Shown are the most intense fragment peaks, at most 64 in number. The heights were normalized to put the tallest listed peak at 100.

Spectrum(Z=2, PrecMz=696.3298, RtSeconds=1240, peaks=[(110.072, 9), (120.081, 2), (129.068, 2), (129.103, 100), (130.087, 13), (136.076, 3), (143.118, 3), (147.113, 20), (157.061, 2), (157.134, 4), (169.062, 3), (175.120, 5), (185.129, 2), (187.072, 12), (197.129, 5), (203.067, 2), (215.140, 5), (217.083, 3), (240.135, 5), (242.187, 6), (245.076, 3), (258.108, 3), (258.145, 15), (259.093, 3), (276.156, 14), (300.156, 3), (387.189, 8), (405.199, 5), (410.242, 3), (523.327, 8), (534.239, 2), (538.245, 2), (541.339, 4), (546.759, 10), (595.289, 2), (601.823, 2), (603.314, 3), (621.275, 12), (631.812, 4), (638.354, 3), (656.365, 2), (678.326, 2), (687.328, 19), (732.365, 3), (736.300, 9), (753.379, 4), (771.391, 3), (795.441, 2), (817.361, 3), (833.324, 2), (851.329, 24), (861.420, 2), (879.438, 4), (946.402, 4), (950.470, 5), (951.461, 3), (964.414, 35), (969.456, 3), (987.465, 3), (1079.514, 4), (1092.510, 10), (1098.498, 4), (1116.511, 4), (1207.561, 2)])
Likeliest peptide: EGLKLDDSEEEK [99%]
Calculated mass: 1390.6464 Da
Precursor mass error: -0.9 ppm
Identified fragments: 147.113 [y1 +K] | 276.156 [y2 +E] | 405.199 [y3 +E] | 534.239 [y4 +E] | 621.275 [y5 +S] | 736.300 [y6 +D] | 851.329 [y7 +D] | 964.414 [y8 +L] | 1092.510 [y9 +K] | 546.759 [y9^2] | 631.812 [y11^2 +GL] | 187.072 [b2 +EG] | 300.156 [b3 +L] | 541.339 [b5 +KL] | 656.365 [b6 +D] | 771.391 [b7 +D] | 987.465 [b9 +SE] | 1116.511 [b10 +E] | 129.103 [y1-18] | 130.087 [y1-17] | 258.145 [y2-18] | 387.189 [y3-18] | 833.324 [y7-18] | 946.402 [y8-18] | 538.245 [y9-17^2] | 169.062 [b2-18] | 410.242 [b4-18] | 523.327 [b5-18] | 638.354 [b6-18] | 753.379 [b7-18] | 969.456 [b9-18] | 1098.498 [b10-18] | 687.328 [prec-18^2] | 203.067 [int. DS] | 217.083 [int. SE] | 242.187 [int. LK] | 259.093 [int. EE]

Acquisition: The sample was digested using trypsin. MS2 fragmentation method: HCD.